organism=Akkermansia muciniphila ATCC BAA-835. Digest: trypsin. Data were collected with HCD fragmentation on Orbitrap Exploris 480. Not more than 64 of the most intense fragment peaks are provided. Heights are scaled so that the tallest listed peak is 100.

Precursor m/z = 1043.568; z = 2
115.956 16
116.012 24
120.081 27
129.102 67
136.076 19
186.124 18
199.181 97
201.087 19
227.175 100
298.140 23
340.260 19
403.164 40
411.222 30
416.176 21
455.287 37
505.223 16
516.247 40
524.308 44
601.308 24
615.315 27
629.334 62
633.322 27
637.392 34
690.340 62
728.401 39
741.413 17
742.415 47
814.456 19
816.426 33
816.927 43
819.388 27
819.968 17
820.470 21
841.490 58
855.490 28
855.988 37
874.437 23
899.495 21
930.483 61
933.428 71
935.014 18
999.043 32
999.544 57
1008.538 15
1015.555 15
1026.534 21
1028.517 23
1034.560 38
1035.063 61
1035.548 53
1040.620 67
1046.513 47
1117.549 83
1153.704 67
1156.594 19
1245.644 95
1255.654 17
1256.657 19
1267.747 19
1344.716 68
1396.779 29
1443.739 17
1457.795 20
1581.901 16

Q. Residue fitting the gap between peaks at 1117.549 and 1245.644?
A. Peak-to-peak difference 128.095; matches lysine (K), residue mass 128.095.

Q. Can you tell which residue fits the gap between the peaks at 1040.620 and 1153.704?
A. The spacing of 113.084 matches leucine or isoleucine (L/I), whose residue mass is 113.084.

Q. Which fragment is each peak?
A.
505.22 → y6
633.32 → y7 +K
690.34 → y8 +G
819.39 → y9 +E
933.43 → y10 +N
1046.51 → y11 +I
1117.55 → y12 +A
1245.64 → y13 +K
1344.72 → y14 +V
1457.80 → y15 +I
816.43 → y16^2+ +C[Propionamide]
930.48 → y18^2+ +LD
227.18 → b2 +LI
340.26 → b3 +L
455.29 → b4 +D
629.33 → b5 +C[Propionamide]
742.42 → b6 +I
841.49 → b7 +V
1040.62 → b9 +KA
1153.70 → b10 +I
1267.75 → b11 +N
1396.78 → b12 +E
1581.90 → b14 +GK
819.97 → b15^2+ +G
855.49 → b16^2+ +A
999.04 → b19^2+ +SAE
201.09 → y2-H2O
615.32 → y7-H2O
199.18 → a2
1034.56 → parent-H2O^2+
186.12 → int. GK
403.16 → int. LDC[Propionamide]
516.25 → int. ILDC[Propionamide]
816.93 → y16^2+ 13C
820.47 → b15^2+ 13C
855.99 → b16^2+ 13C
999.54 → b19^2+ 13C
1035.06 → parent-H2O^2+ 13C

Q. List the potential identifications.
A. LILDC[Propionamide]IVKAINEGKGASAEA (probable, 90%)

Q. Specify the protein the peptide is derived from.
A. Small ribosomal subunit protein uS2 (rpsB, B2UPX6), residues 212 to 231.